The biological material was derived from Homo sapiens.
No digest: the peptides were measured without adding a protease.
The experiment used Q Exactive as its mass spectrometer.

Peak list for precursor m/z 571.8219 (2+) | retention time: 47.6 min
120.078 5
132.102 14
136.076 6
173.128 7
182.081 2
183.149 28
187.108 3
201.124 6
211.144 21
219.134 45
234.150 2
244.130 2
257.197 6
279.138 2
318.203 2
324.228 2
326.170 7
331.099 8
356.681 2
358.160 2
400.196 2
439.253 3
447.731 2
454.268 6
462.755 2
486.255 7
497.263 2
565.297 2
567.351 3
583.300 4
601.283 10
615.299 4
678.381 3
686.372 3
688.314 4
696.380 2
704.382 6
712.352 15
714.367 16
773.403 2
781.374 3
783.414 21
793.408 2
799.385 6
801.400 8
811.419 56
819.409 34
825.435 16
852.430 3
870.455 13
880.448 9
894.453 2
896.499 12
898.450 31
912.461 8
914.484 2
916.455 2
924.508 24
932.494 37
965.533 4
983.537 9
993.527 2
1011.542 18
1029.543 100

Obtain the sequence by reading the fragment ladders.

The neutral mass calculated from the precursor m/z 571.8219 and charge 2+ is 1141.629 Da.

With water plus a proton (19.018) as the starting point, the y ladder from the C-terminus reads:
y1 132.102: +113.084 = L/I
y2 219.134: +87.032 = S
y3 318.203: +99.069 = V
y? 704.382: +386.179 = a gap (residues unknown)
y? 819.409: +115.027 = D
y? 932.494: +113.085 = L/I
y? 1029.543: +97.049 = P
Delta mass, final y ion to intact peptide (MH+): 113.09 = L/I

The b ions, taken from the N-terminus, build up from a proton (1.007):
b2 211.144: +210.137 = possibly L/I + P (order not shown)
b3 324.228: +113.084 = L/I
b4 439.253: +115.025 = D
b5 567.351: +128.098 = K
b7 825.435: +258.084 = a gap consistent with E + E
b8 924.508: +99.073 = V
b9 1011.542: +87.034 = S
(MH+ - H2O) less the final b ion: 113.08 = L/I

Partial sequence: LPLDK[gap 258.084]VSL. L stands for leucine or isoleucine, which have the same mass.

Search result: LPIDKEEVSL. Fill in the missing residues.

258.084 Da is EE, whose residues add up to 258.085.
The peptide's calculated mass is 1141.623 Da.

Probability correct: 0.99
Matched peaks:
132.102	y1 +L
219.134	y2 +S
318.203	y3 +V
704.382	y6 +KEE
819.409	y7 +D
932.494	y8 +I
1029.543	y9 +P
211.144	b2 +LP
324.228	b3 +I
439.253	b4 +D
567.351	b5 +K
825.435	b7 +EE
924.508	b8 +V
462.755	b8^2
1011.542	b9 +S
201.124	y2-18
686.372	y6-18
801.400	y7-18
914.484	y8-18
678.381	b6-18
993.527	b9-18
497.263	b9-18^2
183.149	a2
983.537	a9
187.108	internal-VS
244.130	internal-DK
326.170	internal-PID
358.160	internal-EEV
454.268	internal-PIDK
486.255	internal-IDKE
712.352	internal-PIDKEE